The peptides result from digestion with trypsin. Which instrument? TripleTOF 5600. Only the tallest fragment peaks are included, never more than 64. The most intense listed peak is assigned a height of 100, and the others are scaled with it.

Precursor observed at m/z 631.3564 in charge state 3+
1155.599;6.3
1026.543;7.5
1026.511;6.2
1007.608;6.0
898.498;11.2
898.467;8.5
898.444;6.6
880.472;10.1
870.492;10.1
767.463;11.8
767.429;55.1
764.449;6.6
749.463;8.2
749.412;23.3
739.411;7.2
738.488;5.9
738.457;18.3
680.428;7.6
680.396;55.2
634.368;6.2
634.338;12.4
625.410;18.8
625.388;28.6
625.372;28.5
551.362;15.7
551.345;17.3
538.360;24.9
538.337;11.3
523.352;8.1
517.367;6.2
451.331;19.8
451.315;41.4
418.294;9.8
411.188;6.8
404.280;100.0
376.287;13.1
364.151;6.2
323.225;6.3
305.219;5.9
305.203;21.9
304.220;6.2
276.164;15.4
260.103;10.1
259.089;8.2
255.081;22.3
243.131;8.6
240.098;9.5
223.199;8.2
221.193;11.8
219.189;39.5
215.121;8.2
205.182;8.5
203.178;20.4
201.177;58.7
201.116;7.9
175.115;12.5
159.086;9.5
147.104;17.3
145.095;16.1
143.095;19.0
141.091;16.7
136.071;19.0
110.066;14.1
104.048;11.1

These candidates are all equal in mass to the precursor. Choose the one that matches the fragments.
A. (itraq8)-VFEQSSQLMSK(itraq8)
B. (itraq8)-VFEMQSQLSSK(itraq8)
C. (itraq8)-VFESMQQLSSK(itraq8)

Select C ((itraq8)-VFESMQQLSSK(itraq8)).

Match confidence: firm
Labelled peaks: 404.280 b1 | 680.396 b3 | 767.429 b4 | 451.315 y1 | 625.388 y3 | 538.360 y2 | 749.412 b4-H2O | 738.457 y4 | 551.345 b2 | 376.287 a1 | 898.467 b5 | 523.352 a2 | 364.151 FES internal | 1026.511 b6